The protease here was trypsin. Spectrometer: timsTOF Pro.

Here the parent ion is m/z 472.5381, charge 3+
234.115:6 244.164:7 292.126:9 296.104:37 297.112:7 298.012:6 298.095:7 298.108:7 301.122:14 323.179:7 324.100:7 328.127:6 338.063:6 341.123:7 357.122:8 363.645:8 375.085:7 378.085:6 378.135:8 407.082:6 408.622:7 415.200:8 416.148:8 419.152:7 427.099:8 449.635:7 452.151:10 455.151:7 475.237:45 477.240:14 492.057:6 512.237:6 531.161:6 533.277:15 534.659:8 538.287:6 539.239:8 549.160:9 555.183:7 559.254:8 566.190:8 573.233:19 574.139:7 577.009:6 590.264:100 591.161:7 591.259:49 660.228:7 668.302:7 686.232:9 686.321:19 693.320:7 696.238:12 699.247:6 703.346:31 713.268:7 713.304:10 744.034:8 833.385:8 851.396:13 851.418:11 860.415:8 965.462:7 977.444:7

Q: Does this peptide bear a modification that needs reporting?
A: Yes, this peptide has carbamidomethylation on C1.

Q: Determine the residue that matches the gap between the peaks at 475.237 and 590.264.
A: A gap of 115.027 fits aspartate (D), residue mass 115.027.

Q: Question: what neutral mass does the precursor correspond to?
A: 1414.592 Da, from (m/z − 1.00728) × 3.

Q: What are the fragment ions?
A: 475.237 -> y(3) | 590.264 -> y(4) | 703.346 -> y(5) | 324.100 -> b(2) | 452.151 -> b(3) | 566.190 -> b(4) | 713.268 -> b(5) | 573.233 -> y(4)-NH3 | 686.321 -> y(5)-NH3 | 833.385 -> y(6)-NH3 | 696.238 -> b(5)-NH3 | 296.104 -> a(2)

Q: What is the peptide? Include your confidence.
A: C(cam)YQNFLDYHR
Confidence: firm

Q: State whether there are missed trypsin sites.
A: Zero.

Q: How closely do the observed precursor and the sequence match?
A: The theoretical value, m/z 472.5435, yields a relative error of -11.5 ppm.

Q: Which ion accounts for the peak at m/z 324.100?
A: The peak at m/z 324.100 is b(2): the first 2 residues (CY), charge 1+.